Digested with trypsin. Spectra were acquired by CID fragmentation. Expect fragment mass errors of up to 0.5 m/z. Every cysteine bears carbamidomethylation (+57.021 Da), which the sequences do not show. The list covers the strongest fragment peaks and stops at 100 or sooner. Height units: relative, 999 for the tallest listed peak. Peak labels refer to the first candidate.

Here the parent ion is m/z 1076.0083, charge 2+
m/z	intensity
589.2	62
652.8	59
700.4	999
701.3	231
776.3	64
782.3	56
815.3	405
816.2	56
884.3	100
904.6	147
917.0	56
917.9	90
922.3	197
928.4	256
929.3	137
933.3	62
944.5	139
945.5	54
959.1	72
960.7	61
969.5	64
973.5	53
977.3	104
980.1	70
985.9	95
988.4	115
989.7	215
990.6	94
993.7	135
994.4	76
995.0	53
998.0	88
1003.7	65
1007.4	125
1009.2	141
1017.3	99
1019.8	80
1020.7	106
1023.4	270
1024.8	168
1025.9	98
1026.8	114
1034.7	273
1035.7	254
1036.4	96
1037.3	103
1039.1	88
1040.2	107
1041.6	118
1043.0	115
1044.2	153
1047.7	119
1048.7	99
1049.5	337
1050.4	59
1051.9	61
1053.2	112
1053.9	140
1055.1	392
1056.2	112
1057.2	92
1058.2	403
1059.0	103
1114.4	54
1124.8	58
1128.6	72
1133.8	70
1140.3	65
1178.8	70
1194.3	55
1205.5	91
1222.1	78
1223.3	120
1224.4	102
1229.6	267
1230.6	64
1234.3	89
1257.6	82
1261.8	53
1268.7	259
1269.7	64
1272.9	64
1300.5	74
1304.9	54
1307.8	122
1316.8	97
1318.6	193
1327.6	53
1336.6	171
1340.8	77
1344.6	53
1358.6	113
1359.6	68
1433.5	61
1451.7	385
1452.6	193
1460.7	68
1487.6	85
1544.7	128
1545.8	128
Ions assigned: 700.4 -> y6+, 815.3 -> y7+ +D, 928.4 -> y8+ +L, 1041.6 -> y9+ +L, 1128.6 -> y10+ +S, 1229.6 -> y11+ +T, 1358.6 -> y12+ +E, 1544.7 -> y13+ +W, 1047.7 -> y18++, 922.3 -> b8+, 1023.4 -> b9+ +T, 1336.6 -> b12+ +SLL, 1451.7 -> b13+ +D, 589.2 -> b6-H2O+, 1205.5 -> b11-H2O+, 1318.6 -> b12-H2O+, 701.3 -> y6+ isotope, 816.2 -> y7+ isotope, 929.3 -> y8+ isotope, 1230.6 -> y11+ isotope, 1359.6 -> y12+ isotope, 1452.6 -> b13+ isotope, 1545.8 -> y13+ isotope
Sequence: GM[+15.9949]TGMLWETSLLDPEEGIR, 60%; alternatively GMTGM[+15.9949]LWETSLLDPEEGIR, 35%
Positional isomers that this scan does not fully resolve.